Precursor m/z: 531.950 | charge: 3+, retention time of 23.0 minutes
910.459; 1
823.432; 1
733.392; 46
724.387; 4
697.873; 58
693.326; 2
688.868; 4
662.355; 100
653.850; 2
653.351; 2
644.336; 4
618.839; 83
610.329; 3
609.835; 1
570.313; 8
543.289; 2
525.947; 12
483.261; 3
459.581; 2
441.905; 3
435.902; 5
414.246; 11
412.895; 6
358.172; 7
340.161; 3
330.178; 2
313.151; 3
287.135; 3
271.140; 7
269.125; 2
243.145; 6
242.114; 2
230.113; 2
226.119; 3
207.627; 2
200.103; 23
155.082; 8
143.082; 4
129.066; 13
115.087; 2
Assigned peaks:
m/z 414.246: y4
m/z 207.627: y4^2
m/z 543.289: y5 +E
m/z 644.336: y6 +T
m/z 570.313: y10^2
m/z 618.839: y11^2 +P
m/z 662.355: y12^2 +S
m/z 697.873: y13^2 +A
m/z 733.392: y14^2 +A
m/z 129.066: b2 +GA
m/z 200.103: b3 +A
m/z 271.140: b4 +A
m/z 358.172: b5 +S
m/z 609.835: y11-H2O^2
m/z 610.329: y11-NH3^2
m/z 653.351: y12-H2O^2
m/z 688.868: y13-H2O^2
m/z 724.387: y14-H2O^2
m/z 340.161: b5-H2O
m/z 243.145: a4
m/z 330.178: a5
m/z 525.947: p-H2O^3
m/z 115.087: internal AA-CO
m/z 143.082: internal AA
m/z 230.113: internal AAS
m/z 653.850: y12-H2O^2+i
Putative peptide: GAAASPPRELTEPAAR
Confidence: firm
PTMs: none | Chemical formula: C67H112N22O23 | Calculated mass: 1592.8271 Da | Observed mass: 1592.828 Da

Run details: Experimental condition: run type: standard. Frag. method: HCD. The sample consists of synthetic peptides.